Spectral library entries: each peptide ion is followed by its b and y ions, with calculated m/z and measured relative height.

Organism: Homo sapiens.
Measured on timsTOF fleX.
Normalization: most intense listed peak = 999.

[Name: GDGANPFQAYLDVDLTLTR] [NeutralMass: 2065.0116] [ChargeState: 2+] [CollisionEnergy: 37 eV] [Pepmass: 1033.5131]
mz	Abund	label
415.157	503	b5
787.337	396	b8
817.478	289	y7
858.374	479	b9
1021.437	388	b10
1045.589	999	y9
1134.521	396	b11
1279.689	454	y11

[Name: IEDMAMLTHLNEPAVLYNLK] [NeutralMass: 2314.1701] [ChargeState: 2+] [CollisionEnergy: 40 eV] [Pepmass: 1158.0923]
mz	Abund	label
537.303	284	y4
691.279	431	b6
905.411	758	b8
917.545	999	y8
1160.631	181	y10
1398.639	258	b12

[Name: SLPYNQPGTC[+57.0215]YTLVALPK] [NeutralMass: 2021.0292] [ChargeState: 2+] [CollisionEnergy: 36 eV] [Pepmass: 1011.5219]
mz	Abund	label
244.166	292	y2
357.250	556	y3
428.287	415	y4
461.239	488	b4
527.355	505	y5
575.282	337	b5
640.439	438	y6
703.341	999	b6
741.487	112	y7
800.394	202	b7
904.550	118	y8
958.463	460	b9
1064.581	213	y9
1118.494	67	b10
1165.629	258	y10
1222.650	270	y11
1319.703	253	y12
1447.761	168	y13

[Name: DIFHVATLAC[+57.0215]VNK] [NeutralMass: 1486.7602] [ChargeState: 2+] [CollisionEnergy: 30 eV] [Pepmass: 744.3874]
mz	Abund	label
261.156	839	y2
513.246	446	b4
612.314	531	b5
683.351	712	b6
704.376	967	y6
784.399	510	b7
805.424	819	y7
876.461	638	y8
968.520	999	b9
975.529	457	y9
1112.588	595	y10
1259.656	425	y11

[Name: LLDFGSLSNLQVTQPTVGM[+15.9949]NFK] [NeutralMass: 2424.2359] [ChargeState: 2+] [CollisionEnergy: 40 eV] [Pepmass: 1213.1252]
mz	Abund	label
612.281	339	y5
746.408	589	b7
909.450	910	y8
1060.567	571	b10
1138.556	999	y10
1287.694	606	b12
1365.683	678	y12